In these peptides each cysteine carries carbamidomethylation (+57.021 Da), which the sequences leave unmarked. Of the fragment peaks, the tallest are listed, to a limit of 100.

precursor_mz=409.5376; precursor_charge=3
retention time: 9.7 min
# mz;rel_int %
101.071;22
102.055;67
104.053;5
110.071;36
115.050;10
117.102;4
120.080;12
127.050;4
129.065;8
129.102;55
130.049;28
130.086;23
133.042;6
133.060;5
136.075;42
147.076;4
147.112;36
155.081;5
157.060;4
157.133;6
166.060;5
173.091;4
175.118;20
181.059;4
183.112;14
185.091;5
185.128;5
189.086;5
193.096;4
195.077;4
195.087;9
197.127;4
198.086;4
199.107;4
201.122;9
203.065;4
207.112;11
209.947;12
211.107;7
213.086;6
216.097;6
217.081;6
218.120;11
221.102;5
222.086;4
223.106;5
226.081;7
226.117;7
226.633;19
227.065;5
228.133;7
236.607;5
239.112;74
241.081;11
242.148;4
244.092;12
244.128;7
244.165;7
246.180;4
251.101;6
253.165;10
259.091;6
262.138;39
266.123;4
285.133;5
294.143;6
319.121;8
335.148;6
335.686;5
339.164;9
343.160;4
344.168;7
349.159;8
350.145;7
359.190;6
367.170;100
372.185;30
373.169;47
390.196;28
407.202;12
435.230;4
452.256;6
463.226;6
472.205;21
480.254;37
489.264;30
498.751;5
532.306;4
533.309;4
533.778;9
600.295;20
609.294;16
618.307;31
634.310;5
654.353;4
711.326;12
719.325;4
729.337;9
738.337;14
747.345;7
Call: THQLEEVQDK (99%)
Chemical formula: C51H83N15O20; Calculated mass: 1225.5939 Da; Precursor error: -2.4 ppm; Explained intensity: 63%; Backbone bonds with an ion: 8 of 9; Observed mass: 1225.591 Da; Stretches of unproven order: T1-H2
Peak assignments: 101.071 immonium Q, 102.055 immonium E, 110.071 immonium H, 129.102 y1-H2O, 130.086 y1-NH3, 147.112 y1, 216.097 internal QD-CO, 221.102 b2-H2O, 228.133 internal VQ, 239.112 b2, 241.081 internal EE-H2O, 242.148 internal QL, 244.092 internal QD, 244.128 y2-H2O, 259.091 internal EE, 262.138 y2, 266.123 internal HQ, 343.160 internal VQD, 349.159 b3-H2O, 350.145 b3-NH3, 367.170 b3, 372.185 y3-H2O, 373.169 y3-NH3, 390.196 y3, 452.256 a4, 463.226 b4-NH3, 472.205 internal EVQD, 480.254 b4, 489.264 y4, 600.295 y5-H2O, 609.294 b5, 618.307 y5, 729.337 y6-H2O, 738.337 b6, 747.345 y6

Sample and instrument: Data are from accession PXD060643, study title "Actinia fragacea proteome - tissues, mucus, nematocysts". organism=Actinia fragacea. Experimental condition: extract: SDT buffer protein extract, trypsin digest. The protein sample was treated with trypsin for digestion. Setup: Q Exactive HF, HCD.